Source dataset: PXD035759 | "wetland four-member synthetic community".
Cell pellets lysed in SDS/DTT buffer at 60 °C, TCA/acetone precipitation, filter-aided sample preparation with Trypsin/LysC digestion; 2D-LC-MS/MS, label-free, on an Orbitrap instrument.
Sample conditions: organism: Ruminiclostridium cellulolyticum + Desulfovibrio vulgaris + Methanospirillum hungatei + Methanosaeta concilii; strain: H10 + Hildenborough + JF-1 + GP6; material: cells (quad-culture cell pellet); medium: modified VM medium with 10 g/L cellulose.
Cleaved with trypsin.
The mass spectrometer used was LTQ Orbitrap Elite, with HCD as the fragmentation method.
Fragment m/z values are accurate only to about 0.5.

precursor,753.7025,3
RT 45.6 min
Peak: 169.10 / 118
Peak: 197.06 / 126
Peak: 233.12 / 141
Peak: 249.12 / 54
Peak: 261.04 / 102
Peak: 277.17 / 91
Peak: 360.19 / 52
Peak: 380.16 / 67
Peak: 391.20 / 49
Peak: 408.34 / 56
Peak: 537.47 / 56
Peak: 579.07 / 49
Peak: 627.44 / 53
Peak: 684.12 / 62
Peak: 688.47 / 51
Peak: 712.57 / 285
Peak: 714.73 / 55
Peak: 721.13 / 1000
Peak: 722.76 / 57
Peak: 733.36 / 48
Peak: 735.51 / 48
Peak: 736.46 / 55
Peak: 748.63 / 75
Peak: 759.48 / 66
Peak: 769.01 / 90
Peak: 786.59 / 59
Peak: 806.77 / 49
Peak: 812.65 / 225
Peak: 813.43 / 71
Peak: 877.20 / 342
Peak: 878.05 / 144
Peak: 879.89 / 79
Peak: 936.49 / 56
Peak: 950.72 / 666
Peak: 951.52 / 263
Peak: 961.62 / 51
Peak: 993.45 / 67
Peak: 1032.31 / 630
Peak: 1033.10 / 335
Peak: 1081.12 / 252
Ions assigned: y6 at 759.48; y6^2+ at 380.16; y10^2+ at 627.44; y12^2+ +GI at 712.57; y13^2+ +L at 769.01; y14^2+ +S at 812.65; y15^2+ +E at 877.20; y16^2+ +F at 950.72; y17^2+ +Y at 1032.31; y17^3+ at 688.47; y18^3+ +P at 721.13; b2 +VP at 197.06; b3 +Y at 360.19; a2 at 169.10
Match: VPYFESLGISEYDEPTRTR (near certain, 99%)
Modifications: none | Calculated monoisotopic mass: 2258.0855 Da | Precursor mass error: +0.1 ppm | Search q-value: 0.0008 | Source protein: Copper amine oxidase domain protein (Ccel_1937, B8I3E2) | Protein positions: 246-264 | Protein's organism: Ruminiclostridium cellulolyticum | Order not shown by the fragments: G8-I9, S10-D13, E14-R19